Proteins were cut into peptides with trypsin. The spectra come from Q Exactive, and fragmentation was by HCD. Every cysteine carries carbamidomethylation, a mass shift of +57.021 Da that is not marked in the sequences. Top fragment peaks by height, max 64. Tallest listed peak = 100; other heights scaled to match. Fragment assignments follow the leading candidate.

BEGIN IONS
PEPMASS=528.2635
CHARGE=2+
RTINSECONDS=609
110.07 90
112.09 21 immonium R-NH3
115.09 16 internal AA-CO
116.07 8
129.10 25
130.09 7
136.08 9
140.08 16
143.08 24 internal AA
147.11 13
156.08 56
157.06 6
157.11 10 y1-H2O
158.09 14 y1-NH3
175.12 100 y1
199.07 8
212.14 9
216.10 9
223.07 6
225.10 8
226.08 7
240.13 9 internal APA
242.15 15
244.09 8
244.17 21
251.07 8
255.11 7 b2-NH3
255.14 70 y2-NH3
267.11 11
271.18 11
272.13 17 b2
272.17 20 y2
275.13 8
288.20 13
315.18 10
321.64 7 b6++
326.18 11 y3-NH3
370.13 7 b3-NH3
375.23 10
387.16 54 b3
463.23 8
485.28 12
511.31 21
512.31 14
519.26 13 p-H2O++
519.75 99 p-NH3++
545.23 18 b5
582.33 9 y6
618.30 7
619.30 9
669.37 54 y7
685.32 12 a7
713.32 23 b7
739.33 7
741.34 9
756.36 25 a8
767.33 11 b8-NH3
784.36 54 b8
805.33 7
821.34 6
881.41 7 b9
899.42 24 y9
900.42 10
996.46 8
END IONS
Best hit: RDDSAPAAPR
Posterior probability: 99%
Other candidates: none
Precursor mass error: -3.0 ppm
Share of listed intensity explained: 59%
Bond coverage: 9 of 9
Order not shown by the fragments: none